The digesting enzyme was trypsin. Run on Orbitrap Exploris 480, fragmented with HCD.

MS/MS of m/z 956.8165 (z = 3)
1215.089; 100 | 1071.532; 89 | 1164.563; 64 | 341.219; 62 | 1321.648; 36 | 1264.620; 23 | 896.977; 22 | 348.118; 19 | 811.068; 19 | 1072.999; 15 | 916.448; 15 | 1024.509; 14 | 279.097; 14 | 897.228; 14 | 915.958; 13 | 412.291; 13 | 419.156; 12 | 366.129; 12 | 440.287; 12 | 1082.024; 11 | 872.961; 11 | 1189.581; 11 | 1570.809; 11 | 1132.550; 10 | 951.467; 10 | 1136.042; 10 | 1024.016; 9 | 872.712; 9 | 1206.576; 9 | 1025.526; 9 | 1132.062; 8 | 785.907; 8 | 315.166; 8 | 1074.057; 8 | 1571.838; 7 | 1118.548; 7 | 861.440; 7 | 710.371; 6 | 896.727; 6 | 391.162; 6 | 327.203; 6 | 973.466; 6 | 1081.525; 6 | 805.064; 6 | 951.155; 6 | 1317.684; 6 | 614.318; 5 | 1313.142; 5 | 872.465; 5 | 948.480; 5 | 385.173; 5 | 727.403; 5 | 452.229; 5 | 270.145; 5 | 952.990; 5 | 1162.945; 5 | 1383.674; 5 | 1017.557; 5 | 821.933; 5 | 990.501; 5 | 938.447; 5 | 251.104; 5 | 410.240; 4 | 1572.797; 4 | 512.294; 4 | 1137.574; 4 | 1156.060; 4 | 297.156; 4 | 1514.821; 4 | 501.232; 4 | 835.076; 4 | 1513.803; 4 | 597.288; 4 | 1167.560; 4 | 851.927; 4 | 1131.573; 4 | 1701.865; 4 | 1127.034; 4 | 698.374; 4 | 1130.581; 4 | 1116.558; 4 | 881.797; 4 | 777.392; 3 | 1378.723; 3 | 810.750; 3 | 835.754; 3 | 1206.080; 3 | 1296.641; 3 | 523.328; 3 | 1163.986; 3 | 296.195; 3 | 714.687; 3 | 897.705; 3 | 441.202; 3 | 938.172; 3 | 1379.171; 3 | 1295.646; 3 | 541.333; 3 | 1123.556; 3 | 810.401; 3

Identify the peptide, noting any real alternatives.
ILNVTGEPVDEMGPVKAQEYWSIHR
Assignment confidence: 0.99

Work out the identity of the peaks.
297.156 int NVT-H2O | 315.166 int NVT | 327.203 int LNV | 341.219 b3 | 385.173 int TGEP | 412.291 a4 | 440.287 b4 | 441.202 int EPVD | 512.294 y4 | 523.328 b5-H2O | 541.333 b5 | 698.374 y5 | 710.371 b7-NH3 | 727.403 b7 | 777.392 y13-NH3++ | 785.907 y13++ | 861.440 y6 | 915.958 y15++ | 951.155 p-NH3+++ | 973.466 y16++ | 1071.532 y18++ | 1118.548 y8 | 1127.034 y19-H2O++ | 1136.042 y19++ | 1156.060 y20-NH3++ | 1164.563 y20++ | 1189.581 y9 | 1206.080 y21-H2O++ | 1206.576 y21-NH3++ | 1215.089 y21++ | 1264.620 y22++ | 1313.142 y23-NH3++ | 1317.684 y10 | 1321.648 y23++ | 1513.803 y12 | 1570.809 y13 | 1701.865 y14

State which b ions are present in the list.
b3, b4, b5 and b7.